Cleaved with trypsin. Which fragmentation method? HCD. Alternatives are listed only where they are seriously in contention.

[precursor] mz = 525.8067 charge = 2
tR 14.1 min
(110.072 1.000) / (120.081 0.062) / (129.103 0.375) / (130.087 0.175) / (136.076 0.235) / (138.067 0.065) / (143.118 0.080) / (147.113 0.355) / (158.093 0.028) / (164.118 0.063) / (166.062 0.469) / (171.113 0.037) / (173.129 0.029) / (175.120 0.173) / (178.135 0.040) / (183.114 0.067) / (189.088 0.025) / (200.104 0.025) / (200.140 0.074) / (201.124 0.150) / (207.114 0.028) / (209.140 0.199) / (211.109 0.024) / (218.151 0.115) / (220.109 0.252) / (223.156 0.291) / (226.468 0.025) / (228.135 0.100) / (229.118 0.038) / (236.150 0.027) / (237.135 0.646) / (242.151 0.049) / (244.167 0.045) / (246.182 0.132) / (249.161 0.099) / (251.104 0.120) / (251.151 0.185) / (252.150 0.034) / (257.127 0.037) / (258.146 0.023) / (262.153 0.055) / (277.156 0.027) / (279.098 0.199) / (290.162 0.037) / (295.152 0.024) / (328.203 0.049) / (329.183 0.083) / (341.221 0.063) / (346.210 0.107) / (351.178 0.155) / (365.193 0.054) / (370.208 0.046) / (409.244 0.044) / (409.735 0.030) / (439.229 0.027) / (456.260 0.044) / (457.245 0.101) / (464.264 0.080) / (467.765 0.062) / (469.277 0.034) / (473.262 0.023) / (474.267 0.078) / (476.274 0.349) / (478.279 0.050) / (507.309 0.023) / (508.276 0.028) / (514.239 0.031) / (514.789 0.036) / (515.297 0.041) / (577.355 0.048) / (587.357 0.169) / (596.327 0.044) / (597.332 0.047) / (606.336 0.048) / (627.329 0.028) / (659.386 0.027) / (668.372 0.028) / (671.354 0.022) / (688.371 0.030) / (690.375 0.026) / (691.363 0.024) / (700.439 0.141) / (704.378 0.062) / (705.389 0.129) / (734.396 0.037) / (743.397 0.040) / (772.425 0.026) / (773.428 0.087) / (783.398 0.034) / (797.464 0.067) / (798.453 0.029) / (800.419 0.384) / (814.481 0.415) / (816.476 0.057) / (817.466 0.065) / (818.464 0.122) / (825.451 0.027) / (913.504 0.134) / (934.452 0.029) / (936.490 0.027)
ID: VHNILQQAK - high, 99%
Modified residues: none | Matched intensity: 51% | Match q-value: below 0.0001 | Measured neutral mass: 1049.599 Da | Residues the ladder does not order: none
Identified fragments:
y1 147.113
y2 218.151
y3 346.210
y4 474.267
y5 587.357
y6 700.439
y7 814.481
y8^2 476.274
b2 237.135
b3 351.178
b4 464.264
y1-H2O 129.103
y1-NH3 130.087
y2-H2O 200.140
y2-NH3 201.124
y3-NH3 329.183
y4-H2O 456.260
y4-NH3 457.245
y8-NH3^2 467.765
a2 209.140
internal-QA 200.104
internal-NI 228.135
internal-LQ 242.151
internal-QQ 257.127
internal-NIL 341.221
internal-HNI 365.193
internal-LQQ 370.208
internal-NILQ 469.277
internal-HNIL 478.279
immonium H 110.072